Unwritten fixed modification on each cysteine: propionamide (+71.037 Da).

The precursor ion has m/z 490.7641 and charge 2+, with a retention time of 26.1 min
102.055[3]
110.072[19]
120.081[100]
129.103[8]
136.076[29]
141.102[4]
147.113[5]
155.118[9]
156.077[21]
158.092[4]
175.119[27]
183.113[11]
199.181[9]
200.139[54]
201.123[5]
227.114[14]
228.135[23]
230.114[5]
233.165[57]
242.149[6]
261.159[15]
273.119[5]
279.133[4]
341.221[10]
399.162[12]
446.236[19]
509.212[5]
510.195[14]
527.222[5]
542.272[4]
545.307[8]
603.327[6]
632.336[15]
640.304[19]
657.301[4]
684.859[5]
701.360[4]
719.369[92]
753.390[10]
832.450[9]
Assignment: NLILQGDAH
Match confidence: 99%
Close rivals: none in contention
Monoisotopic mass: 979.5087 Da
Precursor error: +5.0 ppm
Cleavages seen: 6 of 8
Peptide ends: one end was not made by the enzyme
Order taken from the database: N1-L2, G6-D7
Peak annotations: 156.08 y1; 227.11 y2; 399.16 y4; 527.22 y5; 640.30 y6; 753.39 y7; 228.14 b2; 341.22 b3; 509.21 y5-H2O; 510.20 y5-NH3; 200.14 a2; 110.07 immonium H

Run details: Protease used: trypsin. The mass spectrometer was Q Exactive.